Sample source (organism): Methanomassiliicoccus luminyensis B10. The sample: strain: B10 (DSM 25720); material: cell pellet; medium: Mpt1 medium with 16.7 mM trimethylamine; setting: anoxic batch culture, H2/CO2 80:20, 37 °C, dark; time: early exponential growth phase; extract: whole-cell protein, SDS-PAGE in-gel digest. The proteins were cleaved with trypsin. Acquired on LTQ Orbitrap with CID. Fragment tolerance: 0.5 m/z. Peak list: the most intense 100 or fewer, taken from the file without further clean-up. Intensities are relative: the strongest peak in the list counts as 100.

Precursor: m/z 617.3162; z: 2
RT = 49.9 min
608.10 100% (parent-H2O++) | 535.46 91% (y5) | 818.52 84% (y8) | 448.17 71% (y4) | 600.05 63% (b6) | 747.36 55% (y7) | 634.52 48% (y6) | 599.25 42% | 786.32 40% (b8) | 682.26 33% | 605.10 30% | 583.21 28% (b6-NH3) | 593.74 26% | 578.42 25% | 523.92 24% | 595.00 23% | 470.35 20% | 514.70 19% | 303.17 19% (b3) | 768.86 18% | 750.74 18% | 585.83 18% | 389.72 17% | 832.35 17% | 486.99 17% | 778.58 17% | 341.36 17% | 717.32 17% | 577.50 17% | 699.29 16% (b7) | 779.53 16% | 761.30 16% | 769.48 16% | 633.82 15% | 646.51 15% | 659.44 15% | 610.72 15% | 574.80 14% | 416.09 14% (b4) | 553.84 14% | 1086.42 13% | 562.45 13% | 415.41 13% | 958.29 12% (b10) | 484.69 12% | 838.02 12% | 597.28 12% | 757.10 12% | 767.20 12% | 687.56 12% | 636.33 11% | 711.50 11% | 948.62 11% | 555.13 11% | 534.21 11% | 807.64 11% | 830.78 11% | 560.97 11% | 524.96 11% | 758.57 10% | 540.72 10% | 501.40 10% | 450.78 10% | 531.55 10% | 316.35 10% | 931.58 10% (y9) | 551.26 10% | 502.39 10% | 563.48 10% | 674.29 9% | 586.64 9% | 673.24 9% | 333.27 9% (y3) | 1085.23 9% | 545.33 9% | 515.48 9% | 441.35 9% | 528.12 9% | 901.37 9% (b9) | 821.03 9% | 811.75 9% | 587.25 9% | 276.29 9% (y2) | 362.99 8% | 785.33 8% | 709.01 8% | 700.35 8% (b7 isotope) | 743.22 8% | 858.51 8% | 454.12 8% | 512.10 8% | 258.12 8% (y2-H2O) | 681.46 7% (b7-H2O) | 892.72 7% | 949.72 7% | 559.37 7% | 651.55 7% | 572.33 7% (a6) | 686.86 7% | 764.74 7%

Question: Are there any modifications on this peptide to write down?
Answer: No modifications to list.

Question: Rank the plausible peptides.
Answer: GNMIAIVSDGTR
Estimated probability: 99%
Alternatives: -

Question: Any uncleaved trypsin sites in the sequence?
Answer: No missed sites.

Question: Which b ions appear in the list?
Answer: b3, b4, b6, b7, b8, b9 and b10.

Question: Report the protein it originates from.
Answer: NADP-dependent malic enzyme (MMINT_19680, R9T8J1, Methanomassiliicoccus intestinalis), residues 75 to 86.